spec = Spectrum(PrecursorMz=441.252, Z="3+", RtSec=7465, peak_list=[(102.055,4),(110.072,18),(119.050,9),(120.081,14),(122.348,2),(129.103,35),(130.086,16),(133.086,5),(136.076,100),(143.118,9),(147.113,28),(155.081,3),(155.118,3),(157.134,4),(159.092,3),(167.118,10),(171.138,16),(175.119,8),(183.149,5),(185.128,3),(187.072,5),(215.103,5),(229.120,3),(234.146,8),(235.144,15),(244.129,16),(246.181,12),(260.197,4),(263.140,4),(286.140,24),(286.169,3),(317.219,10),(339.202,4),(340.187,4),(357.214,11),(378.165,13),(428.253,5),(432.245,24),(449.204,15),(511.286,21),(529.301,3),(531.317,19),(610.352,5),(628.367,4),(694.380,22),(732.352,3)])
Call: KDLATVYVDAVK (high, 99%)
Calculated monoisotopic mass: 1320.7289 Da | Share of listed intensity explained: 77% | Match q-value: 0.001 | Taxon: Canis lupus | Neutral mass: 1320.734 Da | Termini: one end was not made by the enzyme | Order not fixed by the main ion series: K1-D2
Assignments: y1-H2O = 129.103, y1-NH3 = 130.086, imm Y = 136.076, y1 = 147.113, internal LA-CO = 157.134, internal LA = 185.128, internal DA = 187.072, internal VD = 215.103, internal DL = 229.120, internal VY-CO = 235.144, b2 = 244.129, y2 = 246.181, internal VY = 263.140, internal VDA = 286.140, y3 = 317.219, b3-H2O = 339.202, b3-NH3 = 340.187, b3 = 357.214, internal YVD = 378.165, b4 = 428.253, y4 = 432.245, internal YVDA = 449.204, b5-H2O = 511.286, b5 = 529.301, y5 = 531.317, b6-H2O = 610.352, b6 = 628.367, y6 = 694.380

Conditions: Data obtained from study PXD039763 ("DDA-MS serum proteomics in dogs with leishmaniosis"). Sampled organism(s): Canis lupus familiaris. Experimental condition: material: serum; extract: SCX elution 100 mM NH4HCO3. The enzyme used for digestion was trypsin. The experiment used Q Exactive as its mass spectrometer.